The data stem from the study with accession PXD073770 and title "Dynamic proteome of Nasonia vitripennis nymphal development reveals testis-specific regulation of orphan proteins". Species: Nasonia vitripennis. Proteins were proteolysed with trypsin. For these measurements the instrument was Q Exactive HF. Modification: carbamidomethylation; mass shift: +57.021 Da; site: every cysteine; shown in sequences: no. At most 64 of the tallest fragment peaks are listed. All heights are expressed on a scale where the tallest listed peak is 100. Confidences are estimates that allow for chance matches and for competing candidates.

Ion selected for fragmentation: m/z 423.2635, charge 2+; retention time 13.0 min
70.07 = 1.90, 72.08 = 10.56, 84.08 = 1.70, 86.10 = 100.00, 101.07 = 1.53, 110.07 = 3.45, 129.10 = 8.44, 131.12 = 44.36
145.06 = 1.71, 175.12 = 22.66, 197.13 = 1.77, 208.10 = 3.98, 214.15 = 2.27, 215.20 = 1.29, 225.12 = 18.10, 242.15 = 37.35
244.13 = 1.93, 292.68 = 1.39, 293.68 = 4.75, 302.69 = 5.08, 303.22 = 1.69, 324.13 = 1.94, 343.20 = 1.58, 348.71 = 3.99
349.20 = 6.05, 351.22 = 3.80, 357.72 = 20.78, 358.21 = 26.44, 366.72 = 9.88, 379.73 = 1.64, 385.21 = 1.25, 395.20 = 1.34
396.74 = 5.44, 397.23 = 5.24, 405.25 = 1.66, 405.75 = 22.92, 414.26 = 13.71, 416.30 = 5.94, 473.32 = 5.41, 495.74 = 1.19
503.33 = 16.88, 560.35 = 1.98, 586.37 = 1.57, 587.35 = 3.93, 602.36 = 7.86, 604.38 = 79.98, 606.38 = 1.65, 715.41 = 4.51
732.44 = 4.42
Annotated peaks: y1 +R = 175.12, y2 +K = 303.22, y3 +I = 416.30, y4 +S = 503.33, y5 +T = 604.38, y5^2 = 302.69, y6 +Q = 732.44, y6^2 = 366.72, b2 +LQ = 242.15, b3 +T = 343.20, y5-H2O = 586.37, y5-NH3 = 587.35, y5-H2O^2 = 293.68, y6-NH3 = 715.41, y6-H2O^2 = 357.72, y6-NH3^2 = 358.21, b2-NH3 = 225.12, a2 = 214.15, p-H2O^2 = 414.26, K-NH3 immonium = 84.08, L/I immonium = 86.10, Q immonium = 101.07
Proposed sequence: LQTSIKR
Confidence: near certain
Mods: none; Chemical formula: C36H68N12O11; Explained intensity: 71%; Backbone bonds with an ion: 6 of 6; Organism: Nasonia vitripennis; Precursor neutral mass: 844.512 Da; Order not shown by the fragments: none